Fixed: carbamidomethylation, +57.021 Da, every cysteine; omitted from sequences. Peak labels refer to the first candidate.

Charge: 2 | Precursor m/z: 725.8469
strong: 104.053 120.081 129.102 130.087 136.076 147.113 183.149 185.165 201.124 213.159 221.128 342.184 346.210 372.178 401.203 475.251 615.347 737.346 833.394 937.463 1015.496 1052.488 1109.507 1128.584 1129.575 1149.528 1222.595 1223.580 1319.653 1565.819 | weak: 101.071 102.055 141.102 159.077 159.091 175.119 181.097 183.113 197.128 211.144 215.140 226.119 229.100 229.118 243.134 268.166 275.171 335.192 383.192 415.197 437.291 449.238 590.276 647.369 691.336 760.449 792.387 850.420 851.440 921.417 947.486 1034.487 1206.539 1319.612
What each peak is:
y(1) +K: 147.11
y(3) +GA: 275.17
y(4) +A: 346.21
y(5) +E: 475.25
y(6) +D: 590.28
y(7) +F: 737.35
y(9) +SL: 937.46
y(10) +D: 1052.49
y(11) +G: 1109.51
y(12) +I: 1222.60
y(13) +P: 1319.65
b(2) +MP: 229.10
b(3) +I: 342.18
y(1)-H2O: 129.10
y(1)-NH3: 130.09
y(2)-NH3: 201.12
y(10)-H2O: 1034.49
internal PI-CO: 183.15
internal PI: 211.14
internal PIG: 268.17
internal PIGD: 383.19
immonium E: 102.06
immonium M: 104.05
immonium F: 120.08
Shortlist:
- MPIGDSLFDEAGAK, 0.99
Molecular formula: C63H99N15O22S
Calculated mass: 1449.6810 Da
Precursor error: -1.2 ppm
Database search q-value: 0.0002
Protein: Phosphoglycerate kinase (PGK1, P46273)
Position in protein: 250-263
Organism: Candida albicans
Order taken from the database: S6-L7, G12-A13

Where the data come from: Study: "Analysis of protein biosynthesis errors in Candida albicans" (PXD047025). The sample under study is from Candida albicans. Experimental condition: strain: T0; genotype: wild type; material: cells; medium: YPD; time: exponential phase (OD 1.0-1.5). Protein digestion was performed with trypsin. Acquisition instrument: Q Exactive.